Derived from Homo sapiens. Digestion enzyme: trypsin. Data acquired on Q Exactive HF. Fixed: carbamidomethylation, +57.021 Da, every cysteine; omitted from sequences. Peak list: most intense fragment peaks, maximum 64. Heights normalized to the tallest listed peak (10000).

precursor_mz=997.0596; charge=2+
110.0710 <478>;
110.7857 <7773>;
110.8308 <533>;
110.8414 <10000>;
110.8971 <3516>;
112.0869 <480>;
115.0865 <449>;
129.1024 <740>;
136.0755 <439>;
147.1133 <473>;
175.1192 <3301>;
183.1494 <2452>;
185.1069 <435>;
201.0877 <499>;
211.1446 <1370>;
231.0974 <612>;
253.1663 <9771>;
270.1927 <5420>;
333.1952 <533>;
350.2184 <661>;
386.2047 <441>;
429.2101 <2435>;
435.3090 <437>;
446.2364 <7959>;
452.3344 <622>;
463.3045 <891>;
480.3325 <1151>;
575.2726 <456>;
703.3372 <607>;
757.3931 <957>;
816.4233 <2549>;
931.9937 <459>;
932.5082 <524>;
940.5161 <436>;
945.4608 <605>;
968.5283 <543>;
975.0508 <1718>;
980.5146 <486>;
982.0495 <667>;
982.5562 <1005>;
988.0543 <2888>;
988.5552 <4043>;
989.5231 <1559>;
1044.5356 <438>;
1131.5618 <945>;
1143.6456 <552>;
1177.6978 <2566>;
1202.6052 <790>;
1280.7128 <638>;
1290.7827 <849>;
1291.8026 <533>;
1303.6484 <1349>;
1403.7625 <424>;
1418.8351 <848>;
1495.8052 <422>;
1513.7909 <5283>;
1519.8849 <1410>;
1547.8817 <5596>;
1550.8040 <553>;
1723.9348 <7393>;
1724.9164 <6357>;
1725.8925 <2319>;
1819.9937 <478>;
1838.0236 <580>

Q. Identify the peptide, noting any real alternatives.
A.
* LRPIPITASVEIQEPSSR (near certain, 99%)

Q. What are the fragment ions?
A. immonium R-NH3 at 112.0869 | y1 at 175.1192 | internal PI-CO at 183.1494 | internal PI at 211.1446 | b2-NH3 at 253.1663 | b2 at 270.1927 | b3-NH3 at 350.2184 | y4-NH3 at 429.2101 | y4 at 446.2364 | a4 at 452.3344 | b4-NH3 at 463.3045 | b4 at 480.3325 | y5 at 575.2726 | y6 at 703.3372 | y14++ at 757.3931 | y7 at 816.4233 | y17-NH3++ at 931.9937 | y17++ at 940.5161 | y8 at 945.4608 | precursor-H2O++ at 988.0543 | precursor-NH3++ at 988.5552 | y9 at 1044.5356 | y10 at 1131.5618 | b11 at 1177.6978 | y11 at 1202.6052 | b12 at 1290.7827 | y12 at 1303.6484 | b13 at 1418.8351 | y14 at 1513.7909 | a14 at 1519.8849 | b14 at 1547.8817 | y16 at 1723.9348

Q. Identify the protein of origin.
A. Integrin alpha-6 (ITGA6, P23229), residues 616 to 633.

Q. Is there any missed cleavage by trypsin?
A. Zero.